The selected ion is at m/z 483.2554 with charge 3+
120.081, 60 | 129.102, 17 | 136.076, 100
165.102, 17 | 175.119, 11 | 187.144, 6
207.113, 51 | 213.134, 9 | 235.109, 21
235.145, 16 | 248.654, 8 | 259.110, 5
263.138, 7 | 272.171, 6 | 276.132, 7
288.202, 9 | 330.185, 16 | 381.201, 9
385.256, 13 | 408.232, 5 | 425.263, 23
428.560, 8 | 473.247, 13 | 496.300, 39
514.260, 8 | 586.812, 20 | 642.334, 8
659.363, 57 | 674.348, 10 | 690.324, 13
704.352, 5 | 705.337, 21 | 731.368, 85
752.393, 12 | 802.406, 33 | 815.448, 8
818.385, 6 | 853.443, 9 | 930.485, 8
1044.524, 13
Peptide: FQKNDGVYAHIR (99%)
Modifications: none
Explained intensity: 56%
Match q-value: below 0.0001
Protein: Glyceraldehyde-3-phosphate dehydrogenase (NADP(+)) (Celly_2751, F0RAZ1)
Protein's organism: Cellulophaga lytica
Order not fixed by the main ion series: F1-Q2
Ion assignments: 175.119 [y1] | 288.202 [y2] | 425.263 [y3] | 213.134 [y3++] | 496.300 [y4] | 248.654 [y4++] | 659.363 [y5] | 330.185 [y5++] | 815.448 [y7] | 408.232 [y7++] | 930.485 [y8] | 1044.524 [y9] | 586.812 [y10++] | 276.132 [b2] | 690.324 [b6] | 642.334 [y5-NH3] | 259.110 [b2-NH3] | 235.145 [int VY-CO] | 263.138 [int VY] | 120.081 [immonium F] | 136.076 [immonium Y]
Further peaks fit a co-eluting peptide: YAGSSDLPR (2+), giving 235.109 [b2] | 272.171 [y2] | 385.256 [y3] | 674.348 [y6] | 731.368 [y7] | 802.406 [y8]

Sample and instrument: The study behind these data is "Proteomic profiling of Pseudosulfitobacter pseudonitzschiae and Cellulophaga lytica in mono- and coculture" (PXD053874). Species in the dataset: Cellulophaga lytica and Pseudosulfitobacter pseudonitzschiae. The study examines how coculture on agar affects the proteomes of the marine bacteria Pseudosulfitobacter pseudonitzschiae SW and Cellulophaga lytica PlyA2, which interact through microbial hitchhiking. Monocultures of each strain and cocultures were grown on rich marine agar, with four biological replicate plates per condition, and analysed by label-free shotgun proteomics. Sample details: material: cells from agar colonies; medium: RMAR agar (1.2% agar). The proteins underwent trypsin digestion. Recorded with HCD fragmentation (instrument: Orbitrap Exploris 480).